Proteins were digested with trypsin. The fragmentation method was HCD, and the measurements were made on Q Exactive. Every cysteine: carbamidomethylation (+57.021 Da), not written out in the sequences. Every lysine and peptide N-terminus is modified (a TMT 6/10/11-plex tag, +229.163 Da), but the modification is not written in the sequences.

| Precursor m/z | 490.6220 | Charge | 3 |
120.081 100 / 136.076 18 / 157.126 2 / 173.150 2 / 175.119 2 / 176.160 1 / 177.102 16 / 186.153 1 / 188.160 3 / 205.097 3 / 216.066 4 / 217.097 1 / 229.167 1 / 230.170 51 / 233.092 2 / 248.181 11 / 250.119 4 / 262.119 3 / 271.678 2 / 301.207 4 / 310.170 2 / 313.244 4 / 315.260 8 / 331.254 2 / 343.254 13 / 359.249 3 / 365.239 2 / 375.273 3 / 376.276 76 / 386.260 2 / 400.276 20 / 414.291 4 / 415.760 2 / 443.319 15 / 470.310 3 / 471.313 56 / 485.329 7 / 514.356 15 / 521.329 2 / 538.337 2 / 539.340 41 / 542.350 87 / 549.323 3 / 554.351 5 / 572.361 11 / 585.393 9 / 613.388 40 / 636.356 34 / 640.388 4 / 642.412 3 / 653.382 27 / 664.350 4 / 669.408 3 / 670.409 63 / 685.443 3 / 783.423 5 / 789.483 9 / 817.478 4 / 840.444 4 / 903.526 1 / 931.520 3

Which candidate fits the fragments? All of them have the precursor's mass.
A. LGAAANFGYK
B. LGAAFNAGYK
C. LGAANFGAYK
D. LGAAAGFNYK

D; LGAAAGFNYK. Matched b and y ion counts: 8 for A, 7 for B, 7 for C and 11 for D.

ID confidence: high
Explained peaks: 376.276 = y1, 539.340 = y2, 653.382 = y3, 343.254 = b1, 400.276 = b2, 471.313 = b3, 542.350 = b4, 613.388 = b5, 670.409 = b6, 817.478 = b7, 931.520 = b8, 359.249 = y1-NH3, 521.329 = y2-H2O, 636.356 = y3-NH3, 783.423 = y4-NH3, 840.444 = y5-NH3, 315.260 = a1, 443.319 = a3, 514.356 = a4, 585.393 = a5, 642.412 = a6, 789.483 = a7, 903.526 = a8, 177.102 = int. GF-CO, 205.097 = int. GF, 262.119 = int. FN, 120.081 = imm. F, 136.076 = imm. Y, 230.170 = cleaved tag